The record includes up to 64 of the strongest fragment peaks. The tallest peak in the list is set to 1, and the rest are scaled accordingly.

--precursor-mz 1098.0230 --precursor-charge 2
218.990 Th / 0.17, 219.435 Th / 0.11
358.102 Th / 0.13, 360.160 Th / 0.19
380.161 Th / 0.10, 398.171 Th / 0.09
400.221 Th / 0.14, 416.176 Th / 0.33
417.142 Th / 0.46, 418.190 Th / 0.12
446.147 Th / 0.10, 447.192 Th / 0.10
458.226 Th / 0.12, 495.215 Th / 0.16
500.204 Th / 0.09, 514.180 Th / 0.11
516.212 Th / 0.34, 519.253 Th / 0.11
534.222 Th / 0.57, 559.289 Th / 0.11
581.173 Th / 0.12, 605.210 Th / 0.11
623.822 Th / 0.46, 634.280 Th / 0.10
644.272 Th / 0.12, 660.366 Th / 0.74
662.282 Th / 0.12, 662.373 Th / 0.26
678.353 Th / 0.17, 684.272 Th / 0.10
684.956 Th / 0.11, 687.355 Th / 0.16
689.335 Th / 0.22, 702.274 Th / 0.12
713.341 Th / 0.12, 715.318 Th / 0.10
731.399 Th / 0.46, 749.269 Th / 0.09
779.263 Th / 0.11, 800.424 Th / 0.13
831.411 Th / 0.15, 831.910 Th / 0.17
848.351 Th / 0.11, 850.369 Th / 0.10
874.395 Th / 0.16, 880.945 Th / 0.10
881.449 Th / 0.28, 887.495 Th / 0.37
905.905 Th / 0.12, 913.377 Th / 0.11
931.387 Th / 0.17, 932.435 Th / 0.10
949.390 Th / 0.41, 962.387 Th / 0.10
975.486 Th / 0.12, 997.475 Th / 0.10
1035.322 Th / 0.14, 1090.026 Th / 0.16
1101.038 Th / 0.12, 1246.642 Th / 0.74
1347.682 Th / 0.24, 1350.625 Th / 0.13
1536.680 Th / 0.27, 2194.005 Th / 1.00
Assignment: DMSTVQN(deam)ATPFN(deam)GVAPSTTVR
Confidence in the match: 85%
Mods: deamidation on N7 and deamidation on N12; Molecular formula: C92H147N25O35S; Share of listed intensity explained: 47%; Bonds covered: 8 of 20; Order not shown by the fragments: D1-T4, N7-A8, P10-N12, G13-V14, P16-R21
Fragment ions: 416.176 -> internal QN(deam)AT | 417.142 -> b4-18 | 516.212 -> b5-18 | 534.222 -> b5 | 623.822 -> y12^2 | 644.272 -> b6-18 | 660.366 -> y6 | 662.282 -> b6 | 731.399 -> y7 | 831.411 -> y16^2 | 831.910 -> y16^2+i | 848.351 -> b8 | 880.945 -> y17^2 | 887.495 -> y9 | 931.387 -> b9-18 | 949.390 -> b9 | 1246.642 -> y12 | 1347.682 -> y13

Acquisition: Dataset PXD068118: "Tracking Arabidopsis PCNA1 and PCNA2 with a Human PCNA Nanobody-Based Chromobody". The sample derives from Arabidopsis thaliana. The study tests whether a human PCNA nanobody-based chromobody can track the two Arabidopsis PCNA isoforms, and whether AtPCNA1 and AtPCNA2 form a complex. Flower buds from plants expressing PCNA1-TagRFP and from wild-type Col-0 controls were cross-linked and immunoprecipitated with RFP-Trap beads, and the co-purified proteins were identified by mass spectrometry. Experimental condition: material: flower buds; genotype: pPCNA1-PCNA1-TagRFP expressing; treatment: pull-down with RFP-Trap; extract: formaldehyde cross-linked RFP-Trap immunoprecipitate. Proteins were proteolysed with trypsin. The peptides were measured on timsTOF Pro 2.